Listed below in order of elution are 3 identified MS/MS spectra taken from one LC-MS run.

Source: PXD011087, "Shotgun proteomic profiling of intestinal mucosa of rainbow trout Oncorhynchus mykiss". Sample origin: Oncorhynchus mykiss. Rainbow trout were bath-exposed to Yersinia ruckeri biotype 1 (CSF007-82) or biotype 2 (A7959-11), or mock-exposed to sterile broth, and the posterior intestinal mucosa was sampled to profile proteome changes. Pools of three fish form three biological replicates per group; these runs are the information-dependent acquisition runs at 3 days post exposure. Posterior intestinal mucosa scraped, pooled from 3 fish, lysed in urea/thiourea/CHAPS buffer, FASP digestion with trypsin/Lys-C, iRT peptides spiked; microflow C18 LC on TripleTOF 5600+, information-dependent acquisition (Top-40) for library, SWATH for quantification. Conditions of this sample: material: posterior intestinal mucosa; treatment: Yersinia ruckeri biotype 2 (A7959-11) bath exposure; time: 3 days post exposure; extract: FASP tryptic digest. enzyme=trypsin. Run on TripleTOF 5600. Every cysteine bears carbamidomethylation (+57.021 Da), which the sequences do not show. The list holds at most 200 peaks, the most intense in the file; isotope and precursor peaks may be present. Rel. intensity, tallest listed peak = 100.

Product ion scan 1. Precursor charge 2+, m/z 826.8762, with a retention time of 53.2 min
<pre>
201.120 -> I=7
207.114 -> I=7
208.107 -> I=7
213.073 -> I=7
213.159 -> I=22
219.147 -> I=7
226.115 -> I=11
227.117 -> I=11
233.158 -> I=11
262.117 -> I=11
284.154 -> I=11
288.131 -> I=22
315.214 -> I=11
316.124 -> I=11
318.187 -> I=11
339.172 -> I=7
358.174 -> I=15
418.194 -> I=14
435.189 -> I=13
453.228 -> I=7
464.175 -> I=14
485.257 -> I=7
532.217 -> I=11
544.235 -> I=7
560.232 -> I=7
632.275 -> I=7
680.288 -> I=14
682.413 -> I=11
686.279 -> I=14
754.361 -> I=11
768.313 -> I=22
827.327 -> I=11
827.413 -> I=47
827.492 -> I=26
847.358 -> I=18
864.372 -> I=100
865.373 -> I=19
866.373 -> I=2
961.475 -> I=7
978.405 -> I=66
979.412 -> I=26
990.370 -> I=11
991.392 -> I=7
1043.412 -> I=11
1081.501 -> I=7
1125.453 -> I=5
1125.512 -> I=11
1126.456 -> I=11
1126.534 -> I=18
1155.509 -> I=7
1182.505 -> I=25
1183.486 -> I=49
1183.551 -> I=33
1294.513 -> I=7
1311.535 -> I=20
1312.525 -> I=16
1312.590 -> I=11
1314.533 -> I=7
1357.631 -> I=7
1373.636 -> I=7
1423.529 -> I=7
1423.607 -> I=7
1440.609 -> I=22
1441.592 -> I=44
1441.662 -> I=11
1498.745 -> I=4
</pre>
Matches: {"LVEEGFNPSMMQDR": "strong, 90%"}
PTMs: none | Mass error: +2.7 ppm | Matched intensity: 35% | Precursor neutral mass: 1651.738 Da
What each peak is:
y5 680.288
y7 864.372
y8 978.405
y10 1182.505
y11 1311.535
y12 1440.609
b2 213.159
y4-NH3 532.217
y7-NH3 847.358
y11-NH3 1294.513
b4-H2O 453.228
y7 13C 865.373
y7 13C2 866.373
y8 13C 979.412

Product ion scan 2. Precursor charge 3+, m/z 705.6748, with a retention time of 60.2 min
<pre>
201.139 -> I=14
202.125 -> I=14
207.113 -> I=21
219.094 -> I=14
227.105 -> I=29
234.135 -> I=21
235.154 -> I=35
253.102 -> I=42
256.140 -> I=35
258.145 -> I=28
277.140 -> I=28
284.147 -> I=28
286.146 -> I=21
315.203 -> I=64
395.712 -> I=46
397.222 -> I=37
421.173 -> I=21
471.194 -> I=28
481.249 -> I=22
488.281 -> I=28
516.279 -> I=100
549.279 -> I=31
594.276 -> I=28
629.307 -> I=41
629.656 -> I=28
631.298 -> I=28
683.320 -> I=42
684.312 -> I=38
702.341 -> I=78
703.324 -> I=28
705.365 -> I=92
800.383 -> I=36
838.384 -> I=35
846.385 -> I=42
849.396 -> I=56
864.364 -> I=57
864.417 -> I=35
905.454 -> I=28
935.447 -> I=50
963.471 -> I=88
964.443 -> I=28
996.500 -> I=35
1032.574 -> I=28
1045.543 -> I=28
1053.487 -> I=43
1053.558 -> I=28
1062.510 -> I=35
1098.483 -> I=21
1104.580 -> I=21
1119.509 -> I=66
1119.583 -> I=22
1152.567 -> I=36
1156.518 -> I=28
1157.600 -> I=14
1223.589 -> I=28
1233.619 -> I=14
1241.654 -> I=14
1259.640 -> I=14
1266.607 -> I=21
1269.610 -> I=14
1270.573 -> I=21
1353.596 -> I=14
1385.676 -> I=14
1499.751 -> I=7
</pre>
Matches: {"YVGDRDASVVGFFADGGSPAK": "strong, 90%"}
PTMs: none | Mass error: -2.0 ppm | Matched intensity: 31% | Precursor neutral mass: 2114.003 Da
What each peak is:
y3 315.203
y6 516.279
y7 631.298
y8 702.341
y9 849.396
y11 1053.487
y12 1152.567
b9 963.471
b10 1062.510
b12 1266.607
b15++ 800.383
y13-H2O 1233.619
b8-H2O 846.385
ASV internal 258.145

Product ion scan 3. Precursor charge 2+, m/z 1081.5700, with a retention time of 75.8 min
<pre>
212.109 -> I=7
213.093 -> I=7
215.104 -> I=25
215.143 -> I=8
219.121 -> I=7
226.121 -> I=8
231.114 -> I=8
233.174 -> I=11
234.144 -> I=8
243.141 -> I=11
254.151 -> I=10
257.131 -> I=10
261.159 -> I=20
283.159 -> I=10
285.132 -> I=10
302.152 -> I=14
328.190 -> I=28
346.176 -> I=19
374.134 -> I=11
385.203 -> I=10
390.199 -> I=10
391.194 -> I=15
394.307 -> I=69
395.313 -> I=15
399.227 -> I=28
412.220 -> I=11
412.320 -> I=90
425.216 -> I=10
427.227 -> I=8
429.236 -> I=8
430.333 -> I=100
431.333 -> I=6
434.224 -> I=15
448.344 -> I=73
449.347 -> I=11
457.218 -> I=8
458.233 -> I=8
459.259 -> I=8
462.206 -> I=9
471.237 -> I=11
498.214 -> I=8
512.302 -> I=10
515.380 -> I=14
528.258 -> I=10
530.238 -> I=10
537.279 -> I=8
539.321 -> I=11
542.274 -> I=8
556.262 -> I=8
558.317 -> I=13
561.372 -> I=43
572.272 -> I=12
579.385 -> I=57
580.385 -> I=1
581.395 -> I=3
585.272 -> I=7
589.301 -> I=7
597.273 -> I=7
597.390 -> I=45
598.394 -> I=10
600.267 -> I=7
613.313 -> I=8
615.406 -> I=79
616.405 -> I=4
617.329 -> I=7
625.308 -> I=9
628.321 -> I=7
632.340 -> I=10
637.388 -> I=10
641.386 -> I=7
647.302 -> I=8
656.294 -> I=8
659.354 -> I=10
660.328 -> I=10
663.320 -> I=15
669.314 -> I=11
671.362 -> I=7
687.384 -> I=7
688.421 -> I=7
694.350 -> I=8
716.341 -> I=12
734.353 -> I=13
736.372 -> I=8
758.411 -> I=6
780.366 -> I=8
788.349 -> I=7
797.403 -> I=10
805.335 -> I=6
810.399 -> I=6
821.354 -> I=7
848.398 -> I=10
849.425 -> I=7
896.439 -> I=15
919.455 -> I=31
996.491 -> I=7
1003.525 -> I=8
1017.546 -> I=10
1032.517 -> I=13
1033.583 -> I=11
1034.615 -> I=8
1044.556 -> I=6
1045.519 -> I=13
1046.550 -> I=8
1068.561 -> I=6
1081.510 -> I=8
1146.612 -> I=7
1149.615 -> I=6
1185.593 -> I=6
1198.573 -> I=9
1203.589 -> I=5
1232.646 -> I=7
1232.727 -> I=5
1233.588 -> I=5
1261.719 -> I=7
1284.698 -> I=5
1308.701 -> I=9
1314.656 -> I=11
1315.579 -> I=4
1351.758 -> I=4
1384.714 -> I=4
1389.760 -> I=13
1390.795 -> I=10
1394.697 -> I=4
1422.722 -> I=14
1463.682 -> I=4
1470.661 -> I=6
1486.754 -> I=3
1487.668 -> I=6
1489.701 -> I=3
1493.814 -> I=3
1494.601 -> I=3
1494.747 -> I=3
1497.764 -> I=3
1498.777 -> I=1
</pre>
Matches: {"DVLALLDNYLIANATQAESK": "strong, 90%"}
PTMs: none | Mass error: -0.6 ppm | Matched intensity: 13% | Precursor neutral mass: 2161.125 Da
What each peak is:
y2 234.144
y4 434.224
y6 663.320
y7 734.353
y8 848.398
y9 919.455
y10 1032.517
y12 1308.701
y13 1422.722
b2 215.104
b3 328.190
b4 399.227
b5 512.302